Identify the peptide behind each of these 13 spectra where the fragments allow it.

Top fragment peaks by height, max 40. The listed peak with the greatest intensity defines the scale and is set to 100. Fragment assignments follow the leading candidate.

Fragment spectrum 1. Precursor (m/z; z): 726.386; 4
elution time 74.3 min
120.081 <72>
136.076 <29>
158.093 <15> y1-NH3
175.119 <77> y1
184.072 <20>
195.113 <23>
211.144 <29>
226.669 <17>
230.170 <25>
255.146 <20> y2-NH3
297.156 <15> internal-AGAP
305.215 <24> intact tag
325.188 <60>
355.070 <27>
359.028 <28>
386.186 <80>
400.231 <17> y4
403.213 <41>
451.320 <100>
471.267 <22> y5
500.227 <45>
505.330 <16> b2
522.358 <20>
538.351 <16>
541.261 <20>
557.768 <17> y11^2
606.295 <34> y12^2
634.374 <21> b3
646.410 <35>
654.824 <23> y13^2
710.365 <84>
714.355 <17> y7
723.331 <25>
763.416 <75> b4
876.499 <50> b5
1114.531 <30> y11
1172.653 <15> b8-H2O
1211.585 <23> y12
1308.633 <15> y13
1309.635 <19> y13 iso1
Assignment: [+304.2071]-SLEEILNSIPPPPPPAMTNEAGAPR [probable]

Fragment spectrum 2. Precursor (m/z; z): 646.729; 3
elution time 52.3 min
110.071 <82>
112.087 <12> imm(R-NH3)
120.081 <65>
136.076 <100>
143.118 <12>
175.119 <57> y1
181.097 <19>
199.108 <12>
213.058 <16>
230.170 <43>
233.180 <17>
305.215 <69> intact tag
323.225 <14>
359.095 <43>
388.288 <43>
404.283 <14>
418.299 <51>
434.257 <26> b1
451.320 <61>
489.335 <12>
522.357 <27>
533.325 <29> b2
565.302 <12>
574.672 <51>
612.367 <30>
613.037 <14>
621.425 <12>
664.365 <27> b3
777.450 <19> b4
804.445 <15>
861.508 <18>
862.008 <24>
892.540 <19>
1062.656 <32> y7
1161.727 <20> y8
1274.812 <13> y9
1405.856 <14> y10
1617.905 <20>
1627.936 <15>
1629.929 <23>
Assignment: [+304.2071]-EVMLVGIGDK[+304.2071]IR [confident]

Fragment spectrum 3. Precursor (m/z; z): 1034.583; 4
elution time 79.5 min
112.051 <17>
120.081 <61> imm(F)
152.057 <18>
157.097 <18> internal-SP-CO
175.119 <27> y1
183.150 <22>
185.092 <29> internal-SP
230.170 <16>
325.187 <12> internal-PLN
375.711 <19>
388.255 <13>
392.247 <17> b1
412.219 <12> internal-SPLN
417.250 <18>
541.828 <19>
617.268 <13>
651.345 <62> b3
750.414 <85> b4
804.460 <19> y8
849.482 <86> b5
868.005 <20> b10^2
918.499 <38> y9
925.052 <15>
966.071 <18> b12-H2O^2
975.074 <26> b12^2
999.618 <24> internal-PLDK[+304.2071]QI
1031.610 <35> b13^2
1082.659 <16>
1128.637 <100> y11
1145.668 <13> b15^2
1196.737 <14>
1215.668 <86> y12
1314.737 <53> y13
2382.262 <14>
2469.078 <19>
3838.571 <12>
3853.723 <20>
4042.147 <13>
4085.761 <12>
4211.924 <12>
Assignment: [+304.2071]-SMQVVPLDK[+304.2071]QITIIDSPSFIVSPLNSSSALALR [probable]

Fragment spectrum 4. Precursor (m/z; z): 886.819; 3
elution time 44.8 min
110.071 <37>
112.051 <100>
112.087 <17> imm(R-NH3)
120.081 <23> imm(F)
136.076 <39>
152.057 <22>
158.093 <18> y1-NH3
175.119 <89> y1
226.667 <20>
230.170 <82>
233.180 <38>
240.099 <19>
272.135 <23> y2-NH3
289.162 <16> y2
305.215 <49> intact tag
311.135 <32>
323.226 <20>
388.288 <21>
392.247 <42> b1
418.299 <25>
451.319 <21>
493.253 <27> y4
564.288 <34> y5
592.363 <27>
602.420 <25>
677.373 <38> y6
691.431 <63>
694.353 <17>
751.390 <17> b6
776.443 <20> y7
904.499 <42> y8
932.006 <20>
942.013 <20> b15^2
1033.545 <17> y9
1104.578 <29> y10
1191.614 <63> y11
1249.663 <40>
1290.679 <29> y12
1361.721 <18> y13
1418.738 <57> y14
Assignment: [+304.2071]-SSGSGAGK[+304.2071]GAVSAEQVIAGFNR [confident]

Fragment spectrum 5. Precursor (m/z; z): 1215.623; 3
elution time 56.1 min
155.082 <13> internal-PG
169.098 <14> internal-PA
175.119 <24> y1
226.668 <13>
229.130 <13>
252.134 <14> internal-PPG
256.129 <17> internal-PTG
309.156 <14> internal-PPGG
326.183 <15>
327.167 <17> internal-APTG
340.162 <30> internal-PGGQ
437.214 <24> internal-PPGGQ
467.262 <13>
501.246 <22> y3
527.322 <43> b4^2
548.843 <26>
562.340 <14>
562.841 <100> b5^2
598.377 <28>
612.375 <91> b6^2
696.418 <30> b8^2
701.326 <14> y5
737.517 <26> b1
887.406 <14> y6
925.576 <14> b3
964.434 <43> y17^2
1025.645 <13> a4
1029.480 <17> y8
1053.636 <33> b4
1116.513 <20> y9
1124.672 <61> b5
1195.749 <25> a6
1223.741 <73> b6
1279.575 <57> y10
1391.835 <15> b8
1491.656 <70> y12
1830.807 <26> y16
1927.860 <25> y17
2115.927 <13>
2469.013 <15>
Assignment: [+304.2071]-K[+304.2071]MGQAVPAPTGAPPGGQPDYSAAWAEYYR [confident]

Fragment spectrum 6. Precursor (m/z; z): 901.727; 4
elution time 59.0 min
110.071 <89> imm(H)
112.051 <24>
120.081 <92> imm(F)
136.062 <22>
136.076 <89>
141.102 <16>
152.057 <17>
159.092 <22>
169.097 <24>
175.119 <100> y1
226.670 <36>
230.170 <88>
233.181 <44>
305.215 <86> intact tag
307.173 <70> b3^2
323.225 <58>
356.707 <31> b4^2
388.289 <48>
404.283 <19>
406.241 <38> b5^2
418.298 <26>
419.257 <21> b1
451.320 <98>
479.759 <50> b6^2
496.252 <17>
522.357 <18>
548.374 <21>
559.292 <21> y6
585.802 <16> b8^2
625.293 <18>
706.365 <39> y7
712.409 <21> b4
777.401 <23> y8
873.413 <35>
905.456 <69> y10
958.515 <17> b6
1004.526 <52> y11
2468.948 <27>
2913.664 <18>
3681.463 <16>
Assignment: [+304.2071]-NHGVVM[+15.9949]PDANK[+304.2071]ENTLNQLVGAAFGAAGQR [probable]

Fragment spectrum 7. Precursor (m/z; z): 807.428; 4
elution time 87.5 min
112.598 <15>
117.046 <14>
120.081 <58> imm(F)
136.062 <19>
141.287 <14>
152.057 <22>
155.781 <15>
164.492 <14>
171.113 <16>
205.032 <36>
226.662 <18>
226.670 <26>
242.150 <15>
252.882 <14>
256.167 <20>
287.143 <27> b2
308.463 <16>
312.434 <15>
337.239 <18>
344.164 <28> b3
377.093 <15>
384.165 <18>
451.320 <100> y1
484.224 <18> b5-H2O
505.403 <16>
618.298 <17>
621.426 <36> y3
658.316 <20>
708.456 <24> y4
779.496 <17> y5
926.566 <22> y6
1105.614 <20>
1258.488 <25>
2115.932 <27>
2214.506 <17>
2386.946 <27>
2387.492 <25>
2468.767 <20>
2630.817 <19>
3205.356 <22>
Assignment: [+42.0106]-MLGTGPAAATTAATTSSNVSVLQQFASGLK[+304.2071] [possible]

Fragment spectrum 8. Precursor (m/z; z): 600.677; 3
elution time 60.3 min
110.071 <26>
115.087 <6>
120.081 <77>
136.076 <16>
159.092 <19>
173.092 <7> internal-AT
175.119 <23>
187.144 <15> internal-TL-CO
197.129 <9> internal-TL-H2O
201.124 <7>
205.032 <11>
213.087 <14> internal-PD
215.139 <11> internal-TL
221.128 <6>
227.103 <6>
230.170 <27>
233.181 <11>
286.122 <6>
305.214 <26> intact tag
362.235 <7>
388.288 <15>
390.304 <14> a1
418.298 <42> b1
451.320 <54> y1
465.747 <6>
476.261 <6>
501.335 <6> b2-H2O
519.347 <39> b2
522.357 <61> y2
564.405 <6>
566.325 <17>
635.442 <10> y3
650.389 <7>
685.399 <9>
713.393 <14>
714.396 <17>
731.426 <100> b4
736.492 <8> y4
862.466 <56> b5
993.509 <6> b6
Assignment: [+304.2071]-ITPDMMATLAK[+304.2071] [confident]

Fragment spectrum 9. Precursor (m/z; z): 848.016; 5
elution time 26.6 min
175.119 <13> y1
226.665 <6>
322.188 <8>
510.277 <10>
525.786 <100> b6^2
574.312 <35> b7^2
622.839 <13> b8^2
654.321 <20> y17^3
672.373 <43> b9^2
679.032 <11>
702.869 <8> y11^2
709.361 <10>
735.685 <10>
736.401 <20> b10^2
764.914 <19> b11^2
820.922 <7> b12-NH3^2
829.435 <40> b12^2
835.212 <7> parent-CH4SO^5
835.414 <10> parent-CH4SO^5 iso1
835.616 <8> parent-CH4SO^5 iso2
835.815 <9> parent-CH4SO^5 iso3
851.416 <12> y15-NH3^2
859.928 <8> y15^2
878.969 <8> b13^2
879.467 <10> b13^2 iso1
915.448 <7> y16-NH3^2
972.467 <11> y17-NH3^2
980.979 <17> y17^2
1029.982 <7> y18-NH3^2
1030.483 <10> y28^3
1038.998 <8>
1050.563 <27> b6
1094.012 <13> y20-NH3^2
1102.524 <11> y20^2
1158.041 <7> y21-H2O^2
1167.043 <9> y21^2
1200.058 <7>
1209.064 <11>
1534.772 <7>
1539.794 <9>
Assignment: [+304.2071]-RPQYSNPPVQGEVM[+15.9949]EGADNQGAGEQGRPVRQNMYR [probable]

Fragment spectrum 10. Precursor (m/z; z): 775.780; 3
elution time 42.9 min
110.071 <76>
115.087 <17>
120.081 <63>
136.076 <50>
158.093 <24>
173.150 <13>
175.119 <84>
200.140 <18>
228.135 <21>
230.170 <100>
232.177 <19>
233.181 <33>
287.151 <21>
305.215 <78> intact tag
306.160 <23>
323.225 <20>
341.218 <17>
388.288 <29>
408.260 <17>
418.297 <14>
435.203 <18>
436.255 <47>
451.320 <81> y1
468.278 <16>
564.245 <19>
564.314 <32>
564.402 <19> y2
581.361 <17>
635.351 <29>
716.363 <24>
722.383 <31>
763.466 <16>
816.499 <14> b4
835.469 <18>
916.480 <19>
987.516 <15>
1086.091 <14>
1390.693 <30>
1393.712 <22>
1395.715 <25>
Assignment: [+304.2071]-QLRNPPTTIGM[+15.9949]MTLK[+304.2071] [unlikely]; or [+304.2071]-QLRNPPTTIGMM[+15.9949]TLK[+304.2071] [unlikely]

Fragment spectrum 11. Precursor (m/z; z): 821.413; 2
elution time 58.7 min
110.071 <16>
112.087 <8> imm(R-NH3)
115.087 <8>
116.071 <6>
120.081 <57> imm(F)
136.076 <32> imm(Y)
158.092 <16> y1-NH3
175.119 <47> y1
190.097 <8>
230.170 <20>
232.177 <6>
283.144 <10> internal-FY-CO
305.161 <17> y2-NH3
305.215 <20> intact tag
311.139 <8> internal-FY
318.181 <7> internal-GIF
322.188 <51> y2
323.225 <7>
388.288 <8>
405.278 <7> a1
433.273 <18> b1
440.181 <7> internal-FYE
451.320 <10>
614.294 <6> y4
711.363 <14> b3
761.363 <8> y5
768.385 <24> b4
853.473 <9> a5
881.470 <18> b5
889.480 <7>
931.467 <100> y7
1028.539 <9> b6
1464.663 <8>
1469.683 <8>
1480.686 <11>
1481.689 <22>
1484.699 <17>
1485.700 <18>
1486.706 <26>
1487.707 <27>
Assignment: [+304.2071]-QYDGIFYEFR [confident]

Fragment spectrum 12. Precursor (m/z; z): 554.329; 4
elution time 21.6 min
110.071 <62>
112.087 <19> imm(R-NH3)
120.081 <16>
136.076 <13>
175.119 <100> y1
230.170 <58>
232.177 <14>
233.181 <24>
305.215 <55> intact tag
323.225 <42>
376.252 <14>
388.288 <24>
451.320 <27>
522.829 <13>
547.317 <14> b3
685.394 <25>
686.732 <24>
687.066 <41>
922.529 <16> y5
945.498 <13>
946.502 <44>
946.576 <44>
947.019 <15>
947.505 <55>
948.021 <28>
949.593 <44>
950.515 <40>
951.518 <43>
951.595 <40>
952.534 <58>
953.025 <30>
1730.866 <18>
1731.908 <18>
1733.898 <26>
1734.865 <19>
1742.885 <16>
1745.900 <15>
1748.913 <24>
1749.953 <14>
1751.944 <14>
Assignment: [+304.2071]-GGQAEK[+304.2071]LGEK[+304.2071]ER [probable]

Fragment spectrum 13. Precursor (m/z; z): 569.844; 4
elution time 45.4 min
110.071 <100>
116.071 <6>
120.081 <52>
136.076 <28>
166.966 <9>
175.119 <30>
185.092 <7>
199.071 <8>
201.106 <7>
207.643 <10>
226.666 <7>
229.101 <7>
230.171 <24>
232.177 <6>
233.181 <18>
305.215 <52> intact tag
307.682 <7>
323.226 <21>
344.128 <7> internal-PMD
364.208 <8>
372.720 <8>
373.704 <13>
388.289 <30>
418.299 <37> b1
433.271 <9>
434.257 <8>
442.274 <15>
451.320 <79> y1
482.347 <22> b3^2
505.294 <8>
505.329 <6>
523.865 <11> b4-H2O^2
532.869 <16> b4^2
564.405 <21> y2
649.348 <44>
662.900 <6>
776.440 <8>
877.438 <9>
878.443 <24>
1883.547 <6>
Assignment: [+304.2071]-IIK[+304.2071]TPMDM[+15.9949]GTIK[+304.2071] [possible]; or [+304.2071]-IIK[+304.2071]TPM[+15.9949]DMGTIK[+304.2071] [possible]

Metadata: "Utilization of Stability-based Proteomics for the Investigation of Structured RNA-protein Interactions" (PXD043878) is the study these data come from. Source organism: Homo sapiens. LNCaP nuclear lysates treated with RNA ligands; SPROX, TPP or triple helix pulldown; iFASP digestion, TMT 16-plex labelling, offline C18 cleanup; LC-MS/MS on Orbitrap Exploris 480. Sample conditions: strain: LNCaP; material: nuclear lysate. Digestion: trypsin. Instrument and fragmentation method: Orbitrap Exploris 480, HCD.